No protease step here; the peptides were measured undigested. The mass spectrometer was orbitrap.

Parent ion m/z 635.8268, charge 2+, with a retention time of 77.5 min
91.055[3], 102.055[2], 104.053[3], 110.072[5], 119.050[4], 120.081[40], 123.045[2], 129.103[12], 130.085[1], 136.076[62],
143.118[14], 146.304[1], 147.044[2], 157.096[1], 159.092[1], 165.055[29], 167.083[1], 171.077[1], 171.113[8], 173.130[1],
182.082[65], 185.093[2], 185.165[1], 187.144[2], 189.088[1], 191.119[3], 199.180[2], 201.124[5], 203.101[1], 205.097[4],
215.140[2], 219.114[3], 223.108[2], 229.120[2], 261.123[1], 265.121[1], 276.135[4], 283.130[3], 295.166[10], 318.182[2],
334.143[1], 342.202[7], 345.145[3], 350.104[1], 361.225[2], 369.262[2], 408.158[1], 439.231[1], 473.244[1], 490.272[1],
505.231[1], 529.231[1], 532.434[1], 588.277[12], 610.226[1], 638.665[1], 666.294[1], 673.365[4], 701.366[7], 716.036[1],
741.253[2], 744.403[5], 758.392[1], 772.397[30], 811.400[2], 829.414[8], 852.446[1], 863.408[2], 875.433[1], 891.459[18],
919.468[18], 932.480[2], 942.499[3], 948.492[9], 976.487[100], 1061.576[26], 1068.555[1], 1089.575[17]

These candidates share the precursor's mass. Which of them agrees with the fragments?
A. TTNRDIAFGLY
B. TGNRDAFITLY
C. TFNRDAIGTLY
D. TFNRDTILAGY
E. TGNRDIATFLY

A
Ion types: b and y; matched: 11 for A, 5 for B, 5 for C, 2 for D and 5 for E.

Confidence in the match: very high
Ion assignments: Imm-F 120.081; Imm-Y 136.076; int(GL-CO) 143.118; int(GL) 171.113; y1 182.082; b2-H2O 185.093; int(AF-CO) 191.119; int(DI-CO) 201.124; b2 203.101; int(FG) 205.097; int(AF) 219.114; int(DI) 229.120; int(AFG) 276.135; y2 295.166; int(FGL) 318.182; b4 473.244; b5 588.277; a6 673.365; b6 701.366; a7 744.403; b7 772.397; b8 919.468; a9 948.492; b9 976.487; a10 1061.576; y9 1068.555; b10 1089.575